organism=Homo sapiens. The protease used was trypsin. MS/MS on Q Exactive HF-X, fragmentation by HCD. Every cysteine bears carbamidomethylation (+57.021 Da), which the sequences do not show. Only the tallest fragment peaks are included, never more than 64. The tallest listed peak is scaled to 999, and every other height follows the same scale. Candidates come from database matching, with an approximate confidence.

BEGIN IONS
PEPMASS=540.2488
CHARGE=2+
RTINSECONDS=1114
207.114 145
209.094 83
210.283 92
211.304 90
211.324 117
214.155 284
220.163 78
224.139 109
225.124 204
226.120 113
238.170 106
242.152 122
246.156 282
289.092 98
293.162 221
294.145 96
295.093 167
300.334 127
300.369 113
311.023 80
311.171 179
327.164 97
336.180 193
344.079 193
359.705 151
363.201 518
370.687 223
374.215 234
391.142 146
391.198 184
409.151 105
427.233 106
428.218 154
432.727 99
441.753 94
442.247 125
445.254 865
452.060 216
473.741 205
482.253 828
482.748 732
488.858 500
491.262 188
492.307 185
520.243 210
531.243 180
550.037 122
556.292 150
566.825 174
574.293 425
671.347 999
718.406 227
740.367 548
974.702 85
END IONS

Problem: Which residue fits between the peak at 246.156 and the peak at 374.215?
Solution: The observed gap, 128.059, agrees with the residue mass of glutamine (Q), 128.059.

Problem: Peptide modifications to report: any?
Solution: Yes, the peptide carries phosphorylation on S3.

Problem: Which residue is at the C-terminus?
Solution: Arginine (R)

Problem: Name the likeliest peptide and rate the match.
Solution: QLS[Phospho]PEAQAR (very strong)

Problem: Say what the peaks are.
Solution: 246.16 = y(2) | 374.22 = y(3) | 445.25 = y(4) | 574.29 = y(5) | 671.35 = y(6) | 336.18 = y(6)^2 | 242.15 = b(2) | 409.15 = b(3) | 428.22 = y(4)-NH3 | 556.29 = y(5)-H2O | 740.37 = y(7)-H3PO4 | 370.69 = y(7)-H3PO4^2 | 427.23 = y(8)-H3PO4^2 | 224.14 = b(2)-H2O | 225.12 = b(2)-NH3 | 311.17 = b(3)-H3PO4 | 391.14 = b(3)-H2O | 214.16 = a(2) | 491.26 = p-H3PO4^2 | 531.24 = p-H2O^2